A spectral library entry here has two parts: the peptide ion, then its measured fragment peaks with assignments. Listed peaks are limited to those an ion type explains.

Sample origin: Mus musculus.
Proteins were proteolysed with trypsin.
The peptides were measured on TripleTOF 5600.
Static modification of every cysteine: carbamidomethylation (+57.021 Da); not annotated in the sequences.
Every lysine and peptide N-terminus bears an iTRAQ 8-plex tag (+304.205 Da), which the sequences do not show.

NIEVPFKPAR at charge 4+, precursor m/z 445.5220
mz:419.2513, rel:100, ann:b1;
mz:661.3744, rel:39, ann:b3;
mz:1019.6176, rel:38, ann:y6;
mz:532.3359, rel:27, ann:b2;
mz:343.2075, rel:17, ann:y3;
mz:504.3370, rel:15, ann:a2;
mz:175.1170, rel:13, ann:y1;
mz:326.1810, rel:12, ann:y3-NH3;
mz:102.0535, rel:9, ann:imm(E);
mz:391.2566, rel:8, ann:a1;
mz:229.1275, rel:6, ann:y2-NH3;
mz:644.3485, rel:5, ann:b3-NH3;
mz:633.3800, rel:5, ann:a3;
mz:922.5771, rel:5, ann:y5
Probability: 99%